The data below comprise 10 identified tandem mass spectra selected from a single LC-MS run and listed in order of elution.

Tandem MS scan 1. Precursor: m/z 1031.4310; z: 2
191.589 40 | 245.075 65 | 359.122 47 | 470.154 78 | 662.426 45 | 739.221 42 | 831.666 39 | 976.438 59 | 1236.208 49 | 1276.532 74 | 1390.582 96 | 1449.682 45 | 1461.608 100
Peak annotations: b3 = 359.122, b4-H2O = 470.154, y8 = 976.438, y11 = 1276.532, y12 = 1390.582, y13 = 1461.608
Likeliest peptide: ENDELANGNEENENDEVK (90%)

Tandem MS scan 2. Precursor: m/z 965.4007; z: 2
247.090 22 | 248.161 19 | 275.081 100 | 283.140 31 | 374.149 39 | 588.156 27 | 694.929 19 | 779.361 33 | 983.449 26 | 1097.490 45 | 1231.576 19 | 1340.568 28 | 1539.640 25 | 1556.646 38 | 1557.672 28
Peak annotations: a2 = 247.090, y2 = 248.161, b2 = 275.081, b3 = 374.149, y7 = 779.361, y9 = 983.449, y10 = 1097.490, y12 = 1340.568, y14-NH3 = 1539.640, y14 = 1556.646
Likeliest peptide: NC(cam)VDTNENGFDNNTSTK (90%)

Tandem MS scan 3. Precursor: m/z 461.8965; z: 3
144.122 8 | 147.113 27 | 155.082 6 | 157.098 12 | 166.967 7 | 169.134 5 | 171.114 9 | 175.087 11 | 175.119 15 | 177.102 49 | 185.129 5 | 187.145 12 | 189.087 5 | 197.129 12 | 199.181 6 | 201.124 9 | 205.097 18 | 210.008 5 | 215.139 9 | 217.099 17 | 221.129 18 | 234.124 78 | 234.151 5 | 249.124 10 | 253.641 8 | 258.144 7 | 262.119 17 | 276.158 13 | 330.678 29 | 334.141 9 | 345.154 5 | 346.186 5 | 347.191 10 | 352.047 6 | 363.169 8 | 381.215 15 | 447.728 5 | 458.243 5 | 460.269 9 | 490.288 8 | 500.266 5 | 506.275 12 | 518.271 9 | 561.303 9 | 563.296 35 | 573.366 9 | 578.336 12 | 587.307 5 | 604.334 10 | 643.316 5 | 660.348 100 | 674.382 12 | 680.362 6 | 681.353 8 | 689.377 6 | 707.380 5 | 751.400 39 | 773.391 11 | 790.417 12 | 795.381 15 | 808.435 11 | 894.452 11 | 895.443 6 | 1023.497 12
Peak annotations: y1 = 147.113, b2 = 157.098, y3 = 381.215, y7++ = 447.728, y4-H2O = 500.266, y4 = 518.271, y6 = 795.381, y7 = 894.452, y8 = 1023.497
Likeliest peptide: GVGFEVNYHSFK (90%)

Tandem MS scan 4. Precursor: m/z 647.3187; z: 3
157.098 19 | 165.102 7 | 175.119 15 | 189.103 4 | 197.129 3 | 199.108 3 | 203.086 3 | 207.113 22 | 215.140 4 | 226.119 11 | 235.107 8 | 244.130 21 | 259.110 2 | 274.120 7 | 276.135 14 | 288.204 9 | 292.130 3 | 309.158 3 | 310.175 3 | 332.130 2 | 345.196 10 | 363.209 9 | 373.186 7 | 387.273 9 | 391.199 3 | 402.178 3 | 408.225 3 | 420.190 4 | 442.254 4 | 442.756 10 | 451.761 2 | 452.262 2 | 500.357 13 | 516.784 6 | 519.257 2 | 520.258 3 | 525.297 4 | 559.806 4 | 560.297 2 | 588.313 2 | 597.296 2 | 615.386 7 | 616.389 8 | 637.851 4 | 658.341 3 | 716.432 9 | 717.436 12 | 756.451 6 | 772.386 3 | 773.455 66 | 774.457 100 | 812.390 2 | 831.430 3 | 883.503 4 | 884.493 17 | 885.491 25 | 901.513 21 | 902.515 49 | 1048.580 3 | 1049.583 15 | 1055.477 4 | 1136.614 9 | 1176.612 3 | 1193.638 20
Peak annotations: b2-NH3 = 199.108, y2 = 310.175, b6 = 658.341, b7 = 772.386, y6 = 812.390, y8 = 1055.477
Likeliest peptide: KSEELANLNEMELEYK (90%)
Probably mixed in: VGSFQGTDIVIR (2+), giving b2 = 157.098, y1 = 175.119, b3 = 244.130, y2 = 288.204, y3 = 387.273, b4 = 391.199, y4 = 500.357, b5 = 519.257, y5 = 615.386, y6 = 716.432, y7 = 773.455, y8 = 901.513, y9 = 1048.580

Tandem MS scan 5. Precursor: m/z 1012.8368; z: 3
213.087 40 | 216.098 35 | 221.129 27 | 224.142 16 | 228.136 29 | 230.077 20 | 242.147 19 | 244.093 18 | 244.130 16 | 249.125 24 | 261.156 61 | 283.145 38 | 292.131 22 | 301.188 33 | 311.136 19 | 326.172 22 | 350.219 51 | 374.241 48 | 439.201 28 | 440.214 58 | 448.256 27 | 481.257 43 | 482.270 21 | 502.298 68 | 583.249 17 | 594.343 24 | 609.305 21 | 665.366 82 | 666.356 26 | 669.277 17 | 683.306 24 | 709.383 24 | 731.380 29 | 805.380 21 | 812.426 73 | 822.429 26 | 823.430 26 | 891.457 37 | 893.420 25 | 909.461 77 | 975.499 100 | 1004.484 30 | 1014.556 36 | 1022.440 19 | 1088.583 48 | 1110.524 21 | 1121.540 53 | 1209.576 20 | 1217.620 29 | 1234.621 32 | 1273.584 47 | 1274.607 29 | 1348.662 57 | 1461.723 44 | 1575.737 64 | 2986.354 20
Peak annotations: internal-PD = 213.087, internal-LN = 228.136, internal-ND = 230.077, y2-NH3 = 244.130, y2 = 261.156, internal-YF-CO = 283.145, internal-YQ = 292.131, internal-YF = 311.136, internal-PDL = 326.172, b3 = 350.219, y3 = 374.241, internal-FYQ = 439.201, internal-PDLN = 440.214, b4 = 481.257, y4 = 502.298, b5 = 594.343, y9++ = 609.305, y5 = 665.366, b13++ = 731.380, y6 = 812.426, b7 = 822.429, b7 iso1 = 823.430, b8-H2O = 891.457, y14-NH3++ = 893.420, b8 = 909.461, y7 = 975.499, y8 = 1088.583, b10 = 1121.540, y9 = 1217.620, b11 = 1234.621, b12 = 1348.662, y12 = 1575.737
Likeliest peptide: VIHMLNNSPDLNINDEELYFYQINK (99%)

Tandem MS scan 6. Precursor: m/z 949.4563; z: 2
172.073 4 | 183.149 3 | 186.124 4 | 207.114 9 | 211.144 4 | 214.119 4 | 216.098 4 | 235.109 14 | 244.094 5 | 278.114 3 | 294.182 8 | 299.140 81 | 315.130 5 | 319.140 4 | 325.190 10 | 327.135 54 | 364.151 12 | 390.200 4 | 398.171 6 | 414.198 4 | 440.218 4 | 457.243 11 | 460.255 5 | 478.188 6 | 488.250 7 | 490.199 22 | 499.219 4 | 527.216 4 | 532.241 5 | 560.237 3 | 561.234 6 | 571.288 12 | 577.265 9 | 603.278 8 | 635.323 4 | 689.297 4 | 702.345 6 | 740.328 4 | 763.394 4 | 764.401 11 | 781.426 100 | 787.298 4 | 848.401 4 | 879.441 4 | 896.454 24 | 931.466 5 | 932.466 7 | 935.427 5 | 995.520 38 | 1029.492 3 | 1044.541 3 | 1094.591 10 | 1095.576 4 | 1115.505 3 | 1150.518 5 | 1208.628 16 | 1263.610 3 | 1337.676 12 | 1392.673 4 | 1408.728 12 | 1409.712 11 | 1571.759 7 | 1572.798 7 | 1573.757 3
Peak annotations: internal-PL-CO = 183.149, internal-NV-CO = 186.124, internal-YA-CO = 207.114, internal-PL = 211.144, internal-NV = 214.119, internal-EN-CO = 216.098, internal-YA = 235.109, internal-EN = 244.094, internal-NY = 278.114, y2 = 294.182, a2 = 299.140, internal-AEN = 315.130, internal-PLN = 325.190, b2 = 327.135, internal-YAE = 364.151, internal-YYA = 398.171, internal-AENV = 414.198, y3-NH3 = 440.218, y3 = 457.243, internal-PLNY = 488.250, b3 = 490.199, internal-YYAE = 527.216, b4 = 561.234, y4 = 571.288, internal-PLNYF = 635.323, y6-NH3 = 764.401, y6 = 781.426, b6-NH3 = 787.298, y7 = 896.454, y8 = 995.520, y9 = 1094.591, y10 = 1208.628, y11 = 1337.676
Likeliest peptide: YYYAENVVDPLNYFK (99%)

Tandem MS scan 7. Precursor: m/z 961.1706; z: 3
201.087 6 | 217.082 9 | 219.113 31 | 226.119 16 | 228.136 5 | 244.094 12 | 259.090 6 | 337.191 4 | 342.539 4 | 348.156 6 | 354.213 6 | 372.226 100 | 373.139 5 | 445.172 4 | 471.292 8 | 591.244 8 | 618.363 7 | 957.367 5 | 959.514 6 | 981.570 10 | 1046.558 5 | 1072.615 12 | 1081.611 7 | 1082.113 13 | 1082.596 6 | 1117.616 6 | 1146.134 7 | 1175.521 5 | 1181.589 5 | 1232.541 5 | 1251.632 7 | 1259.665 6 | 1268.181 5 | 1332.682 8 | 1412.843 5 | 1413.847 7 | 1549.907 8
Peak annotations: internal-AE = 201.087, internal-ES = 217.082, b2 = 219.113, internal-PQ = 226.119, internal-LN = 228.136, internal-EN = 244.094, b3 = 348.156, y3-H2O = 354.213, y3 = 372.226, internal-ENE = 373.139, b4-NH3 = 445.172, y4 = 471.292, b5 = 591.244, y5 = 618.363, y9 = 1072.615, y19++ = 1081.611, y19++ iso1 = 1082.113, y20++ = 1146.134, y12 = 1412.843, y12 iso1 = 1413.847
Likeliest peptide: FAENEESNALNIHNLILNNLFVPQK (90%)

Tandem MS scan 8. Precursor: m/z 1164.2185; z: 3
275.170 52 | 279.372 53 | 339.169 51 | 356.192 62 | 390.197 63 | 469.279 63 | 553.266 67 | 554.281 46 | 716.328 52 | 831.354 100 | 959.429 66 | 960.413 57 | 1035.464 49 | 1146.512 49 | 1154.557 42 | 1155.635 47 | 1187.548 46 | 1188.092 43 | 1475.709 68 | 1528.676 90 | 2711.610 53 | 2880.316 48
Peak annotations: y2 = 275.170, b3-NH3 = 339.169, b3 = 356.192, y3 = 390.197, b4 = 469.279, y4 = 553.266, y5 = 716.328, y6 = 831.354, y7 = 959.429, y19++ = 1187.548, y12 = 1528.676
Likeliest peptide: QNILFGDIESNIFNEDIDLNNIQDYYDQK (90%)

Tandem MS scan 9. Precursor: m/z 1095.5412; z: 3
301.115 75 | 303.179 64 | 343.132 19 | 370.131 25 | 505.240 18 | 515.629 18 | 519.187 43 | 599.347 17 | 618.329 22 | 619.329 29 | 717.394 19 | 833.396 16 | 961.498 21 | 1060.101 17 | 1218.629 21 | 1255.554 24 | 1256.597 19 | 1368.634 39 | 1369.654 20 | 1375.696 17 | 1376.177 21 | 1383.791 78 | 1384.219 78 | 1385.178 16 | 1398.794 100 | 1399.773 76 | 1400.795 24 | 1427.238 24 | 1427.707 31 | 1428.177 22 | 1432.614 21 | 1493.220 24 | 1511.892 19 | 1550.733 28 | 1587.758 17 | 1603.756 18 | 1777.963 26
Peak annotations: b3 = 301.115, b5 = 519.187, y5 = 619.329, y8 = 961.498, y12 = 1398.794, y25++ = 1427.238, y15 = 1777.963
Likeliest peptide: NADMSPSFSDDNILHEIPLNLTQINNIMK (90%)

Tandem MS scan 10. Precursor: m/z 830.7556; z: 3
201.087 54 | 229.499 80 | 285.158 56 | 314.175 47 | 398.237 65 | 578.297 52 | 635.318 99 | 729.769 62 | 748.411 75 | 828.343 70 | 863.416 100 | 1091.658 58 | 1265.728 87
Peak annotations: b2 = 201.087, b3 = 314.175, y5 = 578.297, y6 = 635.318, y7 = 748.411, y8 = 863.416
Likeliest peptide: EALLFTGDNDPLDILDIGSAC(cam)LK (90%)

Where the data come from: The study characterises S-adenosylmethionine synthetase (PfSAMS) of Plasmodium falciparum with a conditional knockdown and proximity-dependent biotin identification (BioID). Parasite lines expressing PfSAMS fused to GFP-BirA were biotin-labelled, and biotinylated proteins from schizonts or gametocytes were enriched on streptavidin and compared with controls to define the PfSAMS interaction network. Conditions of this sample: organism: Plasmodium falciparum; strain: NF54; extract: streptavidin pull-down of biotinylated proteins; method: nanoLC-MS/MS Orbitrap Exploris 480 DDA positive mode. Digested with trypsin. The peptide ions were fragmented by HCD.